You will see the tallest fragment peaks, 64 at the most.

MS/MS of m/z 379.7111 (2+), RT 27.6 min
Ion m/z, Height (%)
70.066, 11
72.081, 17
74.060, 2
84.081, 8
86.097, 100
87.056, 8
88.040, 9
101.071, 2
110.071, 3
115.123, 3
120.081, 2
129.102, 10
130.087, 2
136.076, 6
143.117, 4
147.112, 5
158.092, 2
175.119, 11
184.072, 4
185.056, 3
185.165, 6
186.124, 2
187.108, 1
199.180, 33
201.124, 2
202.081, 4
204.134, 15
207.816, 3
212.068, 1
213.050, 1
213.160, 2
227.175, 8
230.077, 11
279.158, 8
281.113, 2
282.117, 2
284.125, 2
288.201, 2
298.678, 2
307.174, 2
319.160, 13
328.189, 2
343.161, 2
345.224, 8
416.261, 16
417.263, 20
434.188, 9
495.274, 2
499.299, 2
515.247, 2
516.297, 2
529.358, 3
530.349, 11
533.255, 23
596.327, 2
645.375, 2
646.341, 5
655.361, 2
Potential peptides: {"NDIAGIR": "good, 90%"}
Monoisotopic mass: 757.4083 Da
Matched intensity: 39%
Cleavages seen: 5 of 6
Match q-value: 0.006
Order not shown by the fragments: N1-D2
Peak assignments: 175.119 y1+, 288.201 y2+, 345.224 y3+, 416.261 y4+, 230.077 b2+, 343.161 b3+, 158.092 y1-NH3+, 212.068 b2-H2O+, 213.050 b2-NH3+, 87.056 a1+, 202.081 a2+, 86.097 imm L/I, 88.040 imm D
Further peaks fit a co-eluting peptide: LLVDDGK (2+, m/z 380.22): 147.112 y1+, 204.134 y2+, 227.175 b2+, 319.160 y3+, 434.188 y4+, 533.255 y5+, 646.341 y6+

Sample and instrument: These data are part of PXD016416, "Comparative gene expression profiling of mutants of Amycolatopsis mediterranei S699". Source organism: Amycolatopsis mediterranei S699. Recorded for this sample: material: cells. The protease used was trypsin. Source instrument: Q Exactive.